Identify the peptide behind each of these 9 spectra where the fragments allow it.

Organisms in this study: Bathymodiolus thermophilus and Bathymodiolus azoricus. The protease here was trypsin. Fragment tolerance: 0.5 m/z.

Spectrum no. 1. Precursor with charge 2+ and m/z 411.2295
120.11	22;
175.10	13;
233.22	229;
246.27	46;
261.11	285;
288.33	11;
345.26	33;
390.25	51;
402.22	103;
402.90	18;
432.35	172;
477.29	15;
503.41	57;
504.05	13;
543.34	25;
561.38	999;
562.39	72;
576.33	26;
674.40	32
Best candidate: FLESVAR, high, 98%
Formula: C37H60N10O11
Matched intensity: 95%
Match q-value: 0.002
Explained peaks: 175.10 = y1, 246.27 = y2, 345.26 = y3, 432.35 = y4, 561.38 = y5, 674.40 = y6, 261.11 = b2, 390.25 = b3, 477.29 = b4, 576.33 = b5, 543.34 = y5-H2O, 233.22 = a2, 402.22 = precursor-H2O(2+), 562.39 = y5 M+1

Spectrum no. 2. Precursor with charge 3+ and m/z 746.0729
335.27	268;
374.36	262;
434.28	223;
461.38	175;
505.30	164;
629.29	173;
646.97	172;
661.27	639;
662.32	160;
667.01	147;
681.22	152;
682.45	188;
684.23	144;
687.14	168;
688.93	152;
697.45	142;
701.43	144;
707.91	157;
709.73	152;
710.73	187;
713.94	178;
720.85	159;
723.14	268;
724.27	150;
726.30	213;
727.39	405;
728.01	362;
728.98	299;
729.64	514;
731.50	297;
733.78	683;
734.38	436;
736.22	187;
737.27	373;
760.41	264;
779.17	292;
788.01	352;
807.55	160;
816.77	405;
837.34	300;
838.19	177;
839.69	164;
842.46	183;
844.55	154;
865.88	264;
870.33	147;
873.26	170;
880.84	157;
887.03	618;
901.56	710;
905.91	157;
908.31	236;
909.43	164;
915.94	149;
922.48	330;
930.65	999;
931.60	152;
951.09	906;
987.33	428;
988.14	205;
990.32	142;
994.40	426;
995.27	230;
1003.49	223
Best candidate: unassigned

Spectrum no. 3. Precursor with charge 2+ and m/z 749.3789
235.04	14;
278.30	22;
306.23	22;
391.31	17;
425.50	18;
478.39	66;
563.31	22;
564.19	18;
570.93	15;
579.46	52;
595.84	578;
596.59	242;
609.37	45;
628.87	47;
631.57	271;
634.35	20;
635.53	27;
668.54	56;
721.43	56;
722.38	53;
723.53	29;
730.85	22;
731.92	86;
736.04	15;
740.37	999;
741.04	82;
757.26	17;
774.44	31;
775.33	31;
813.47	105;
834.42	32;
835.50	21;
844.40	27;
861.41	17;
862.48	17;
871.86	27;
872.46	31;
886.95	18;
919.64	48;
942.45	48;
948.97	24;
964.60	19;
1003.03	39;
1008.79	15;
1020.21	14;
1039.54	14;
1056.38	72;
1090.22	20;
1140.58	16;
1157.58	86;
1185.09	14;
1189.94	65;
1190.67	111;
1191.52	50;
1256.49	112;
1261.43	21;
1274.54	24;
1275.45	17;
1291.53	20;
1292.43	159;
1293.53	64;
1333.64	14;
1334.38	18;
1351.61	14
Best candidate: none found

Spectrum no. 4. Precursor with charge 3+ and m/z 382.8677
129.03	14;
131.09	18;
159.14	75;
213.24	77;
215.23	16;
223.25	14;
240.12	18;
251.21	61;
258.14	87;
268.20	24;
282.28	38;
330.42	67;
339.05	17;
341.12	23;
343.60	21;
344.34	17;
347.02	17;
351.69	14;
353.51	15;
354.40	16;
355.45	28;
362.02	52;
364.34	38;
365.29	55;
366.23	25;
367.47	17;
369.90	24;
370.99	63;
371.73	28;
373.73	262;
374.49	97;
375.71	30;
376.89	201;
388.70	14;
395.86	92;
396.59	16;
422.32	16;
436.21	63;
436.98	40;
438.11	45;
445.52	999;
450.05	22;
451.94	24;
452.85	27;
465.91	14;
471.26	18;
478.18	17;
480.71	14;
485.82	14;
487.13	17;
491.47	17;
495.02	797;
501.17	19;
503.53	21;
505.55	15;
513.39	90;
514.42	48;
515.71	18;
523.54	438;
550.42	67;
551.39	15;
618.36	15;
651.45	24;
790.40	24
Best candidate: TGVVNTHAYGK, fairly high, 90%
Formula: C50H79N15O16
Matched intensity: 60%
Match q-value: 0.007
Explained peaks: 438.11 = y4, 790.40 = y7, 395.86 = y7(2+), 445.52 = y8(2+), 495.02 = y9(2+), 523.54 = y10(2+), 159.14 = b2, 258.14 = b3, 355.45 = b7(2+), 376.89 = precursor-H2O(3+)

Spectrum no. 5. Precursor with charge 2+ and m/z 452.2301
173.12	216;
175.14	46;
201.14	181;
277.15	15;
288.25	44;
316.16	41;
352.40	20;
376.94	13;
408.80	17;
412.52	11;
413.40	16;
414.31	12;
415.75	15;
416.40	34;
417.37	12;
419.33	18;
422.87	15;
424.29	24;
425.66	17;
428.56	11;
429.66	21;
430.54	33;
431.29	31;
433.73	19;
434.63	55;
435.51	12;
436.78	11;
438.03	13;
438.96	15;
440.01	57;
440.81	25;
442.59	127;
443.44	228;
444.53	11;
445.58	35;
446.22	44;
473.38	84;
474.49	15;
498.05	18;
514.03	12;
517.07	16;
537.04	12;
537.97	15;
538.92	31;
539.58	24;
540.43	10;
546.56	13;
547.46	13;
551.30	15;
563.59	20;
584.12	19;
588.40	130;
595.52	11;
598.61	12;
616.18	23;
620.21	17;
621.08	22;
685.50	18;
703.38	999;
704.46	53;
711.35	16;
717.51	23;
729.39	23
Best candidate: SLDDGQLR, high, 98%
Formula: C36H62N12O15
Matched intensity: 67%
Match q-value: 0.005
Explained peaks: 175.14 = y1, 416.40 = y3, 473.38 = y4, 588.40 = y5, 703.38 = y6, 201.14 = b2, 316.16 = b3, 431.29 = b4, 616.18 = b6, 729.39 = b7, 173.12 = a2, 443.44 = precursor-H2O(2+), 417.37 = y3 M+1, 474.49 = y4 M+1, 704.46 = y6 M+1

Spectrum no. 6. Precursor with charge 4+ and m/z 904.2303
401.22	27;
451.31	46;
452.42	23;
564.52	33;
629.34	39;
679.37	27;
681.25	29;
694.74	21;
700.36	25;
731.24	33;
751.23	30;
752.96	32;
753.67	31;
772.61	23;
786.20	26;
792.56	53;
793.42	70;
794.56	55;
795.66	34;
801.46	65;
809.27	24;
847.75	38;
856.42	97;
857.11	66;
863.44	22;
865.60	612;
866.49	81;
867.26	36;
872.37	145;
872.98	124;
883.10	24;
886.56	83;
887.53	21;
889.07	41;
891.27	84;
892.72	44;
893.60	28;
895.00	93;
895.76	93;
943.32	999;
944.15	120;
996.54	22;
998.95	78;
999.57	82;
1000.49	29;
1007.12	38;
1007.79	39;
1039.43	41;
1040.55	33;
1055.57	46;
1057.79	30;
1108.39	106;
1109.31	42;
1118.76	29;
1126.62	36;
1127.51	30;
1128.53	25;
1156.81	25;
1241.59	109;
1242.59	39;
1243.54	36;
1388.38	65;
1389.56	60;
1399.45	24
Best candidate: FNPNEHFIPGFVTTQPVAIPNAHLLNANNVVTK, fairly high, 90%
Formula: C166H253N45O46
Matched intensity: 48%
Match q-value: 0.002
Explained peaks: 895.00 = y17(2+), 943.32 = y18(2+), 1007.12 = y19(2+), 1057.79 = y20(2+), 1108.39 = y21(2+), 872.98 = y25(3+), 886.56 = b7, 865.60 = b15(2+), 1055.57 = b19(2+), 856.42 = b15-H2O(2+), 887.53 = b7 M+1

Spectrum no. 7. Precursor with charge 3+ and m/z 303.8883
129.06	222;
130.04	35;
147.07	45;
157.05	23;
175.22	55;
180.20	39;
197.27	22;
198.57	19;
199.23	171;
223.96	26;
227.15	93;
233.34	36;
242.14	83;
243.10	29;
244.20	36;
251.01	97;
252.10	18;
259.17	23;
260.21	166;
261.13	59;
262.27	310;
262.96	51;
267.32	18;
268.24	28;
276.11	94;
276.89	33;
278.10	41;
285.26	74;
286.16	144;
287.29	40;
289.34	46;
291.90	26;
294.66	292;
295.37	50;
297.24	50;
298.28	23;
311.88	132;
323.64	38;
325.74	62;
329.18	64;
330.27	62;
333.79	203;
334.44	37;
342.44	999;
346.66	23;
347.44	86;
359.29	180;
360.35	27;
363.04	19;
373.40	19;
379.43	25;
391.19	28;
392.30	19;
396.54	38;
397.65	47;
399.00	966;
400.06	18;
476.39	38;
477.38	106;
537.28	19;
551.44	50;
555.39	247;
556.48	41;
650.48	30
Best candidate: unassigned

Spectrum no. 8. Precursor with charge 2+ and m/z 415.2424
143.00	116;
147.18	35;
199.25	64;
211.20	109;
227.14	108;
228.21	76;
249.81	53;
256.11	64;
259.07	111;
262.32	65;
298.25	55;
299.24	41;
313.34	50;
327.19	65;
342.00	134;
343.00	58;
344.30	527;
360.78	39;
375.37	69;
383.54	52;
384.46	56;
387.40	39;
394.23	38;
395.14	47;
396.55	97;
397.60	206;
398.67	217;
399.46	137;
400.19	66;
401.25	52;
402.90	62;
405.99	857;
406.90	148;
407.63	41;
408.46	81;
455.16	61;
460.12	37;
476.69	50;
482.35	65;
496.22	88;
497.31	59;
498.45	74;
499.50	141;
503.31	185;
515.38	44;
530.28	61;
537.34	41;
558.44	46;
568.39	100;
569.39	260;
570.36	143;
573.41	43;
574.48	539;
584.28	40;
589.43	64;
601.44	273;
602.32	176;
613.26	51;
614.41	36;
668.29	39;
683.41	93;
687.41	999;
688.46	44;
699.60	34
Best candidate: AALAQIDK, fairly high, 90%
Formula: C36H64N10O12
Matched intensity: 47%
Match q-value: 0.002
Explained peaks: 147.18 = y1, 375.37 = y3, 503.31 = y4, 574.48 = y5, 687.41 = y6, 344.30 = y6(2+), 143.00 = b2, 256.11 = b3, 327.19 = b4, 568.39 = b6, 683.41 = b7, 405.99 = precursor-H2O(2+), 688.46 = y6 M+1

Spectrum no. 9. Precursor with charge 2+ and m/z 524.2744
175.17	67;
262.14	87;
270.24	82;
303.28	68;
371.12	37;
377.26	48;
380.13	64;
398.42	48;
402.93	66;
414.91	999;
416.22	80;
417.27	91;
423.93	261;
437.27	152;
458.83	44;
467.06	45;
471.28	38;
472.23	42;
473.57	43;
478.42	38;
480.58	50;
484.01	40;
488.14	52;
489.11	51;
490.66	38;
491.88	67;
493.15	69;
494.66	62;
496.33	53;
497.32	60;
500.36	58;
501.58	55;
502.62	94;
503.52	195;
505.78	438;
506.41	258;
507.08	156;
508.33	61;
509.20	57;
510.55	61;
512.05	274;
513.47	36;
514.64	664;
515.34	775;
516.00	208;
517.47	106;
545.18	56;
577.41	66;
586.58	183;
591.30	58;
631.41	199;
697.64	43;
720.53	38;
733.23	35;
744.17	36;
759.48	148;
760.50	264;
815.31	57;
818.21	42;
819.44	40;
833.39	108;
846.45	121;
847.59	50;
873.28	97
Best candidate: SSIEQSLQR, high, 98%
Formula: C42H74N14O17
Matched intensity: 25%
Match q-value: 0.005
Explained peaks: 303.28 = y2, 416.22 = y3, 503.52 = y4, 631.41 = y5, 760.50 = y6, 437.27 = y7(2+), 417.27 = b4, 545.18 = b5, 270.24 = b3-H2O, 873.28 = b8 or y7, 515.34 = precursor-H2O(2+)